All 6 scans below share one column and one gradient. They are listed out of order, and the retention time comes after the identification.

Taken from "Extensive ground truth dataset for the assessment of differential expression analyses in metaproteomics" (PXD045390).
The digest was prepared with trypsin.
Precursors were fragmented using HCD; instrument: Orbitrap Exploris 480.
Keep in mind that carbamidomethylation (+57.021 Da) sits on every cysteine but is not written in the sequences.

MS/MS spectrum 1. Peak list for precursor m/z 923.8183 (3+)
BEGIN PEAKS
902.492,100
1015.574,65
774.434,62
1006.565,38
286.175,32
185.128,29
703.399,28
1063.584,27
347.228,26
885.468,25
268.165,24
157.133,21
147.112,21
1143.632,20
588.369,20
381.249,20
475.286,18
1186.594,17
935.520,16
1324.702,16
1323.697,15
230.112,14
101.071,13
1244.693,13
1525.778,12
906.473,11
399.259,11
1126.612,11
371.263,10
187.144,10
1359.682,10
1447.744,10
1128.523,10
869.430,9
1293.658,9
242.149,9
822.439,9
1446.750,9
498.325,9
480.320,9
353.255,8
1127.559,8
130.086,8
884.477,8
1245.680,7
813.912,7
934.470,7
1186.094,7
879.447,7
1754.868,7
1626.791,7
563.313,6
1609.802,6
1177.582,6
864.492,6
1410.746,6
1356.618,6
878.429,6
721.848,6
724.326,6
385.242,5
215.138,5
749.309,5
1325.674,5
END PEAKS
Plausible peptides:
  LATIVQTHAAGPYSDTQIQADIQSIK [confident]
Fragment annotation:
BEGIN PEAKS
902.492,100 "y8"
1015.574,65 "y9"
774.434,62 "y7"
1006.565,38 "b10"
286.175,32 "b3"
185.128,29 "b2"
703.399,28 "y6"
1063.584,27 "b11"
347.228,26 "y3"
885.468,25 "y8-NH3"
268.165,24 "b3-H2O"
157.133,21 "a2"
147.112,21 "y1"
1143.632,20 "y10"
588.369,20 "y5"
381.249,20 "b4-H2O"
475.286,18 "y4"
1186.594,17 "y22^2 13C"
935.520,16 "b9"
1324.702,16 "b13 13C"
1323.697,15 "b13"
230.112,14 "int(QT)"
101.071,13 "immonium Q"
1244.693,13 "unassigned"
1525.778,12 "unassigned"
906.473,11 "unassigned"
399.259,11 "b4"
1126.612,11 "y10-NH3"
371.263,10 "a4"
187.144,10 "int(TI-CO)"
1359.682,10 "unassigned"
1447.744,10 "y13 13C"
1128.523,10 "unassigned"
869.430,9 "b17-NH3^2"
1293.658,9 "unassigned"
242.149,9 "int(QI)"
822.439,9 "unassigned"
1446.750,9 "y13"
498.325,9 "b5"
480.320,9 "b5-H2O"
353.255,8 "unassigned"
1127.559,8 "y21-H2O^2"
130.086,8 "y1-NH3"
884.477,8 "y8-H2O"
1245.680,7 "unassigned"
813.912,7 "b16^2"
934.470,7 "b18^2"
1186.094,7 "y22^2"
879.447,7 "unassigned"
1754.868,7 "b17"
1626.791,7 "unassigned"
563.313,6 "y10-H2O^2"
1609.802,6 "y14"
1177.582,6 "y22-NH3^2"
864.492,6 "b8"
1410.746,6 "unassigned"
1356.618,6 "unassigned"
878.429,6 "unassigned"
721.848,6 "unassigned"
724.326,6 "unassigned"
385.242,5 "int(ATIV)"
215.138,5 "int(TI)"
749.309,5 "unassigned"
1325.674,5 "unassigned"
END PEAKS
tR = 94.9 min

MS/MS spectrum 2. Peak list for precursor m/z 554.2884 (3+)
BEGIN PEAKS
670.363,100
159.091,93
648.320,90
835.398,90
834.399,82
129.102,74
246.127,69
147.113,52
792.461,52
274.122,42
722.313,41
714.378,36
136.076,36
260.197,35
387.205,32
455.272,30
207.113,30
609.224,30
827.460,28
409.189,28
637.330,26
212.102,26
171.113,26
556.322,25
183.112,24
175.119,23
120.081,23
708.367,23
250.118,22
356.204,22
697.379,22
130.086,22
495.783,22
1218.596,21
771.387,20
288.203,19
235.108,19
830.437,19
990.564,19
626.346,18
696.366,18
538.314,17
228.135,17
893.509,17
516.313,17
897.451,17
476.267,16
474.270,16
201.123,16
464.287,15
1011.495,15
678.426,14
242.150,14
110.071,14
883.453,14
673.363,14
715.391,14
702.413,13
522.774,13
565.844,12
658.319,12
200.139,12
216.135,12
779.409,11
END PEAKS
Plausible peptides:
  LNSKPSSIWGDTDLK [confident]
Fragment annotation:
BEGIN PEAKS
670.363,100 "unassigned"
159.091,93 "immonium W"
648.320,90 "y6"
835.398,90 "unassigned"
834.399,82 "y7"
129.102,74 "y1-H2O"
246.127,69 "unassigned"
147.113,52 "y1"
792.461,52 "unassigned"
274.122,42 "unassigned"
722.313,41 "unassigned"
714.378,36 "b7"
136.076,36 "unassigned"
260.197,35 "y2"
387.205,32 "int(SIW)"
455.272,30 "unassigned"
207.113,30 "unassigned"
609.224,30 "unassigned"
827.460,28 "b8"
409.189,28 "y7-NH3^2"
637.330,26 "unassigned"
212.102,26 "unassigned"
171.113,26 "unassigned"
556.322,25 "unassigned"
183.112,24 "unassigned"
175.119,23 "unassigned"
120.081,23 "unassigned"
708.367,23 "y13-H2O^2"
250.118,22 "unassigned"
356.204,22 "unassigned"
697.379,22 "unassigned"
130.086,22 "y1-NH3"
495.783,22 "unassigned"
1218.596,21 "y11"
771.387,20 "unassigned"
288.203,19 "unassigned"
235.108,19 "unassigned"
830.437,19 "unassigned"
990.564,19 "unassigned"
626.346,18 "unassigned"
696.366,18 "b7-H2O"
538.314,17 "unassigned"
228.135,17 "b2"
893.509,17 "unassigned"
516.313,17 "unassigned"
897.451,17 "unassigned"
476.267,16 "y4"
474.270,16 "unassigned"
201.123,16 "unassigned"
464.287,15 "unassigned"
1011.495,15 "unassigned"
678.426,14 "unassigned"
242.150,14 "unassigned"
110.071,14 "unassigned"
883.453,14 "unassigned"
673.363,14 "unassigned"
715.391,14 "unassigned"
702.413,13 "unassigned"
522.774,13 "unassigned"
565.844,12 "unassigned"
658.319,12 "unassigned"
200.139,12 "a2"
216.135,12 "unassigned"
779.409,11 "unassigned"
END PEAKS
Probable second peptide in the scan: RQAVTNPTNTLFAVK, 3+, precursor 553.98. Ions: b3 356.204, b4 455.272, y4 464.287, b5 556.322, b6 670.363, y7 792.461, y8 893.509, y9 990.564
tR = 68.1 min

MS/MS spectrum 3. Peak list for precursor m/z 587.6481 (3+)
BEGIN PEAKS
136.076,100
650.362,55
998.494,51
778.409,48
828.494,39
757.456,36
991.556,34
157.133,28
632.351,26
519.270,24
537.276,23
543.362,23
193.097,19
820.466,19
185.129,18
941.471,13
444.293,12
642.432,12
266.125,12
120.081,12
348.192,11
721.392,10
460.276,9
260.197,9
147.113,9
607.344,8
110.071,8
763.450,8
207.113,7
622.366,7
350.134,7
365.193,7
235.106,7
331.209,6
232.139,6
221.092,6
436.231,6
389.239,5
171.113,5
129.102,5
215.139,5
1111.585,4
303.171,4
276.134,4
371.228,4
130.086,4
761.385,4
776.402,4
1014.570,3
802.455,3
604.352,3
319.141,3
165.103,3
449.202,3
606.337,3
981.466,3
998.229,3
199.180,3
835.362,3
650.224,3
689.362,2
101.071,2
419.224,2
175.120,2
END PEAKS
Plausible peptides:
  HQVATLLGYGNFAELK [confident]
Fragment annotation:
BEGIN PEAKS
136.076,100 "immonium Y"
650.362,55 "b6"
998.494,51 "y9"
778.409,48 "y7"
828.494,39 "unassigned"
757.456,36 "unassigned"
991.556,34 "unassigned"
157.133,28 "unassigned"
632.351,26 "b6-H2O"
519.270,24 "b5-H2O"
537.276,23 "b5"
543.362,23 "unassigned"
193.097,19 "int(GY-CO)"
820.466,19 "b8"
185.129,18 "unassigned"
941.471,13 "y8"
444.293,12 "unassigned"
642.432,12 "unassigned"
266.125,12 "b2"
120.081,12 "immonium F"
348.192,11 "unassigned"
721.392,10 "y6"
460.276,9 "y4"
260.197,9 "y2"
147.113,9 "y1"
607.344,8 "y5"
110.071,8 "immonium H"
763.450,8 "b7"
207.113,7 "unassigned"
622.366,7 "a6"
350.134,7 "unassigned"
365.193,7 "b3"
235.106,7 "unassigned"
331.209,6 "unassigned"
232.139,6 "unassigned"
221.092,6 "int(GY)"
436.231,6 "b4"
389.239,5 "y3"
171.113,5 "int(VA)"
129.102,5 "y1-H2O"
215.139,5 "int(TL)"
1111.585,4 "y10"
303.171,4 "unassigned"
276.134,4 "unassigned"
371.228,4 "y3-H2O"
130.086,4 "y1-NH3"
761.385,4 "y7-NH3"
776.402,4 "unassigned"
1014.570,3 "unassigned"
802.455,3 "b8-H2O"
604.352,3 "unassigned"
319.141,3 "int(GNF)"
165.103,3 "unassigned"
449.202,3 "unassigned"
606.337,3 "unassigned"
981.466,3 "y9-NH3"
998.229,3 "unassigned"
199.180,3 "unassigned"
835.362,3 "unassigned"
650.224,3 "unassigned"
689.362,2 "unassigned"
101.071,2 "immonium Q"
419.224,2 "unassigned"
175.120,2 "unassigned"
END PEAKS
Probable second peptide in the scan: ALYADVVLVGR, 2+, precursor 588.34. Ions: y1 175.120, b2 185.129, y2 232.139, y3 331.209, b3 348.192, y4 444.293, y5 543.362, y6 642.432, y7 757.456, y8 828.494, y9 991.556
tR = 95.0 min

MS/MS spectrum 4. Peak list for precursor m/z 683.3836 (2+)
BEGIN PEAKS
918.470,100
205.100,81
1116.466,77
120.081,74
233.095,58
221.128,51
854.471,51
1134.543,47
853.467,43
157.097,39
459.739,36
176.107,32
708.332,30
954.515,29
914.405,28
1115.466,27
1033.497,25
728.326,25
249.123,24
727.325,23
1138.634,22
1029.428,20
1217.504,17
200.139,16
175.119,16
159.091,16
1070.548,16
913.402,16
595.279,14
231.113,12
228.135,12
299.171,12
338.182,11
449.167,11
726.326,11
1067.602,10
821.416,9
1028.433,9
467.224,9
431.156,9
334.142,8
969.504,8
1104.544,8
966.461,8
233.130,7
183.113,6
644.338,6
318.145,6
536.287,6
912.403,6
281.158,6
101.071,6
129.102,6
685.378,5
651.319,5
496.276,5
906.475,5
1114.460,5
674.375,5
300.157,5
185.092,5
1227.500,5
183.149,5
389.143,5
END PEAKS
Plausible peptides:
  QVAITPAPQWVR [confident]
Fragment annotation:
BEGIN PEAKS
918.470,100 "unassigned"
205.100,81 "unassigned"
1116.466,77 "unassigned"
120.081,74 "unassigned"
233.095,58 "unassigned"
221.128,51 "unassigned"
854.471,51 "unassigned"
1134.543,47 "unassigned"
853.467,43 "y7"
157.097,39 "unassigned"
459.739,36 "unassigned"
176.107,32 "unassigned"
708.332,30 "unassigned"
954.515,29 "y8"
914.405,28 "unassigned"
1115.466,27 "unassigned"
1033.497,25 "unassigned"
728.326,25 "unassigned"
249.123,24 "unassigned"
727.325,23 "unassigned"
1138.634,22 "y10"
1029.428,20 "unassigned"
1217.504,17 "unassigned"
200.139,16 "a2"
175.119,16 "y1"
159.091,16 "immonium W"
1070.548,16 "unassigned"
913.402,16 "unassigned"
595.279,14 "unassigned"
231.113,12 "unassigned"
228.135,12 "b2"
299.171,12 "b3"
338.182,11 "unassigned"
449.167,11 "unassigned"
726.326,11 "unassigned"
1067.602,10 "y9"
821.416,9 "unassigned"
1028.433,9 "unassigned"
467.224,9 "unassigned"
431.156,9 "unassigned"
334.142,8 "unassigned"
969.504,8 "unassigned"
1104.544,8 "unassigned"
966.461,8 "unassigned"
233.130,7 "unassigned"
183.113,6 "unassigned"
644.338,6 "unassigned"
318.145,6 "unassigned"
536.287,6 "unassigned"
912.403,6 "unassigned"
281.158,6 "b3-H2O"
101.071,6 "a1"
129.102,6 "unassigned"
685.378,5 "y5"
651.319,5 "unassigned"
496.276,5 "b5-NH3"
906.475,5 "unassigned"
1114.460,5 "unassigned"
674.375,5 "precursor-H2O^2"
300.157,5 "unassigned"
185.092,5 "unassigned"
1227.500,5 "unassigned"
183.149,5 "unassigned"
389.143,5 "unassigned"
END PEAKS
Probable second peptide in the scan: TMTDPLGDM[Oxidation]LTR, 2+, precursor 683.82. Ions: b2 233.095, b3 334.142, b4 449.167, y4 536.287, y6 708.332, y7 821.416, y8 918.470, y9 1033.497, y10 1134.543
tR = 84.9 min

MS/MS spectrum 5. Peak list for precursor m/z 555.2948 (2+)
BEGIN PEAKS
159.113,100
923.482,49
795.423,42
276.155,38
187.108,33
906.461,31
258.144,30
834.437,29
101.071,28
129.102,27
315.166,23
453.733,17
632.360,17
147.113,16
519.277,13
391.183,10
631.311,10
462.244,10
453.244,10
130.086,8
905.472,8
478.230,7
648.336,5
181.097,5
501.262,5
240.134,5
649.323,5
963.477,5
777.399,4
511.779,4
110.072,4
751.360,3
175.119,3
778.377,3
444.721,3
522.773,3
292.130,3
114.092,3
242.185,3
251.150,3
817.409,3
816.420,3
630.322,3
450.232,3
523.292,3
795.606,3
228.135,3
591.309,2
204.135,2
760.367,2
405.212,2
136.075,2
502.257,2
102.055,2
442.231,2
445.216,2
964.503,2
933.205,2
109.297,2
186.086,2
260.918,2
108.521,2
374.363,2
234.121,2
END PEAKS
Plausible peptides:
  SVQYLKDEK [confident]
Fragment annotation:
BEGIN PEAKS
159.113,100 "a2"
923.482,49 "y7"
795.423,42 "y6"
276.155,38 "y2"
187.108,33 "b2"
906.461,31 "y7-NH3"
258.144,30 "y2-H2O"
834.437,29 "b7"
101.071,28 "immonium Q"
129.102,27 "y1-H2O"
315.166,23 "b3"
453.733,17 "y7-NH3^2"
632.360,17 "y5"
147.113,16 "y1"
519.277,13 "y4"
391.183,10 "y3"
631.311,10 "unassigned"
462.244,10 "y7^2"
453.244,10 "y7-H2O^2"
130.086,8 "y1-NH3"
905.472,8 "y7-H2O"
478.230,7 "b4"
648.336,5 "unassigned"
181.097,5 "unassigned"
501.262,5 "y4-H2O"
240.134,5 "unassigned"
649.323,5 "unassigned"
963.477,5 "b8"
777.399,4 "unassigned"
511.779,4 "y8^2"
110.072,4 "unassigned"
751.360,3 "unassigned"
175.119,3 "unassigned"
778.377,3 "unassigned"
444.721,3 "unassigned"
522.773,3 "unassigned"
292.130,3 "int(QY)"
114.092,3 "unassigned"
242.185,3 "int(LK)"
251.150,3 "unassigned"
817.409,3 "b7-NH3"
816.420,3 "b7-H2O"
630.322,3 "unassigned"
450.232,3 "a4"
523.292,3 "unassigned"
795.606,3 "unassigned"
228.135,3 "int(VQ)"
591.309,2 "b5"
204.135,2 "unassigned"
760.367,2 "unassigned"
405.212,2 "int(QYL)"
136.075,2 "immonium Y"
502.257,2 "unassigned"
102.055,2 "immonium E"
442.231,2 "unassigned"
445.216,2 "unassigned"
964.503,2 "unassigned"
933.205,2 "unassigned"
109.297,2 "unassigned"
186.086,2 "unassigned"
260.918,2 "unassigned"
108.521,2 "unassigned"
374.363,2 "unassigned"
234.121,2 "unassigned"
END PEAKS
tR = 37.5 min

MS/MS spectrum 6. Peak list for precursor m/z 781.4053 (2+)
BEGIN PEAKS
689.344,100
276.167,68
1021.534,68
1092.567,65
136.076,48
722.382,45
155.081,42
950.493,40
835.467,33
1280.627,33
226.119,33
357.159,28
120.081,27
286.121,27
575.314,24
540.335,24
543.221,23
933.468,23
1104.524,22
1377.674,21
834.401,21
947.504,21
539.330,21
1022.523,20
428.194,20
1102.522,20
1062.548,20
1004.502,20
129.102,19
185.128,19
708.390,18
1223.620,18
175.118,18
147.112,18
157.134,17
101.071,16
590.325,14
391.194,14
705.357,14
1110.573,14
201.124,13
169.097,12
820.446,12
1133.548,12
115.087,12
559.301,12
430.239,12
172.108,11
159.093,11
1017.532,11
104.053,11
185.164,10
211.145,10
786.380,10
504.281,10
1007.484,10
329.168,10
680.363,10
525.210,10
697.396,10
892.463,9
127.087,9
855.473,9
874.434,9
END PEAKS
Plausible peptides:
  LAPGMAADLFAIDTR [confident]
Fragment annotation:
BEGIN PEAKS
689.344,100 "y13^2"
276.167,68 "y2"
1021.534,68 "y9"
1092.567,65 "y10"
136.076,48 "unassigned"
722.382,45 "y6"
155.081,42 "int(PG)"
950.493,40 "y8"
835.467,33 "y7"
1280.627,33 "y12"
226.119,33 "int(APG)"
357.159,28 "int(APGM)"
120.081,27 "immonium F"
286.121,27 "int(PGM)"
575.314,24 "y5"
540.335,24 "unassigned"
543.221,23 "int(PGMAAD)"
933.468,23 "y8-NH3"
1104.524,22 "unassigned"
1377.674,21 "y13"
834.401,21 "unassigned"
947.504,21 "unassigned"
539.330,21 "unassigned"
1022.523,20 "unassigned"
428.194,20 "int(PGMAA)"
1102.522,20 "unassigned"
1062.548,20 "unassigned"
1004.502,20 "y9-NH3"
129.102,19 "unassigned"
185.128,19 "b2"
708.390,18 "unassigned"
1223.620,18 "unassigned"
175.118,18 "y1"
147.112,18 "unassigned"
157.134,17 "a2"
101.071,16 "unassigned"
590.325,14 "unassigned"
391.194,14 "y3"
705.357,14 "y6-NH3"
1110.573,14 "unassigned"
201.124,13 "unassigned"
169.097,12 "int(AP)"
820.446,12 "unassigned"
1133.548,12 "unassigned"
115.087,12 "unassigned"
559.301,12 "unassigned"
430.239,12 "unassigned"
172.108,11 "unassigned"
159.093,11 "unassigned"
1017.532,11 "unassigned"
104.053,11 "immonium M"
185.164,10 "unassigned"
211.145,10 "unassigned"
786.380,10 "unassigned"
504.281,10 "y4"
1007.484,10 "unassigned"
329.168,10 "unassigned"
680.363,10 "unassigned"
525.210,10 "unassigned"
697.396,10 "unassigned"
892.463,9 "unassigned"
127.087,9 "int(PG-CO)"
855.473,9 "unassigned"
874.434,9 "unassigned"
END PEAKS
tR = 115.9 min